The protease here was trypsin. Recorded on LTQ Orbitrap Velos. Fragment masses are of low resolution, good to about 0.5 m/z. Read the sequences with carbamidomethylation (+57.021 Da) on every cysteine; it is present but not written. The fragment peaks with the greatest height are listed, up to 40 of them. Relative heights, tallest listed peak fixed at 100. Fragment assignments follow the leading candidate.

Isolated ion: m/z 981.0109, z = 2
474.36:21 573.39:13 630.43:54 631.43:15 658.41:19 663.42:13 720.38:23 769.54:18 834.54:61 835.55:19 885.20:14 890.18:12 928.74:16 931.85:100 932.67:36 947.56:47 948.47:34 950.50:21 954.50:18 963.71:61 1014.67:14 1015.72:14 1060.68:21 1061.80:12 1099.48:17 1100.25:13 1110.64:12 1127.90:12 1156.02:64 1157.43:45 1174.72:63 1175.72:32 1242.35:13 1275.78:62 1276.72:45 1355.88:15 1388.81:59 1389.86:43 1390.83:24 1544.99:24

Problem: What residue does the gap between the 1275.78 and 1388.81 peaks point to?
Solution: The gap is 113.03, which matches leucine or isoleucine (L/I), residue mass 113.08.

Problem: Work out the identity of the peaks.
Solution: {"y6": 663.42, "y7 +G": 720.38, "y8 +N": 834.54, "y9 +I": 947.56, "y10 +I": 1060.68, "y11 +N": 1174.72, "y12 +T": 1275.78, "y13 +L": 1388.81, "y15 +GV": 1544.99, "y18++ +PGY": 931.85, "b5": 474.36, "b6 +V": 573.39, "b10": 1014.67, "b11 +I": 1127.90, "b14 +NGG": 1355.88, "b8-H2O": 769.54, "b11-NH3": 1110.64, "y8 isotope": 835.55, "y9 isotope": 948.47, "y10 isotope": 1061.80, "y11 isotope": 1175.72, "y12 isotope": 1276.72, "y13 isotope": 1389.86}

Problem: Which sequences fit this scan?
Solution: VPGYGVLTNIINGGLECGK, probability 85% or VPGYGVITNIINGGIECGK, probability 15%
These differ only by I and L, which have the same mass.

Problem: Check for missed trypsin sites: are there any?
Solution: Count: 0.

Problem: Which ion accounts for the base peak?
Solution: What appears at m/z 931.85 is y18++, namely the last 18 residues (PGYGVLTNIINGGLECGK), charge 2+.